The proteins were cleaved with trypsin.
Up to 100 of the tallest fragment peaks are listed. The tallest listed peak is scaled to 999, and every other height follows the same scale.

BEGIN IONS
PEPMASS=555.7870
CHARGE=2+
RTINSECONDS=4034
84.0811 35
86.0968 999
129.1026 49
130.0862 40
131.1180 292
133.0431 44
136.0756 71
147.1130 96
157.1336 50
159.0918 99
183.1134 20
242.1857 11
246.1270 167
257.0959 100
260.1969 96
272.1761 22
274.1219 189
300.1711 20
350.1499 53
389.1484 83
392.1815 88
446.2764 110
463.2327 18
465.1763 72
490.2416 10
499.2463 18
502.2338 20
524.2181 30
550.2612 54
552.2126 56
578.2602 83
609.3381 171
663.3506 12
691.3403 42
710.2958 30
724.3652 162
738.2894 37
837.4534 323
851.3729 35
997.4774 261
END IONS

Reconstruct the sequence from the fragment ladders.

Precursor: m/z 555.7870; charge: 2+; neutral mass: 1109.559 Da.

We read the y series from the C-terminus, starting from water plus a proton (19.018):
y1 147.1130: +128.0952 = K
y2 260.1969: +113.0839 = L/I
y3 446.2764: +186.0795 = W
y4 609.3381: +163.0617 = Y
y5 724.3652: +115.0271 = D
y6 837.4534: +113.0882 = L/I
y7 997.4774: +160.0240 = C(+57.02)
MH+ minus the last y ion: 113.09 = L/I

Beginning at a proton (1.007), read the b ions from the N-terminus:
b2 274.1219: +273.1146 = perhaps C(+57.02) + L/I, or S + W (order unknown)
b4 502.2338: +228.1119 = perhaps D + L/I, or E + V, or M + P (order unknown)
b6 851.3729: +349.1391 = perhaps W + Y (order unknown)
End of the b ladder to MH+ - H2O: 241.18 = perhaps K + L/I (order unknown)

IC[+57.0215]LDYWLK matches; calculated mass 1109.558 Da. These steps cannot tell L from I.

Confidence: 99%
Matched peaks:
  84.0811 imm(K-NH3)
  86.0968 imm(L/I)
  129.1026 y1-H2O
  130.0862 y1-NH3
  133.0431 imm(C(cam))
  136.0756 imm(Y)
  147.1130 y1
  159.0918 imm(W)
  242.1857 y2-H2O
  246.1270 a2
  260.1969 y2
  272.1761 WL-CO internal
  274.1219 b2
  300.1711 WL internal
  350.1499 YW internal
  389.1484 C[+57.0215]LD internal
  392.1815 LDY internal
  446.2764 y3
  463.2327 YWL internal
  465.1763 DYW internal
  490.2416 y7-H2O++
  499.2463 y7++
  502.2338 b4
  552.2126 C[+57.0215]LDY internal
  578.2602 LDYW internal
  609.3381 y4
  724.3652 y5
  837.4534 y6
  851.3729 b6
  997.4774 y7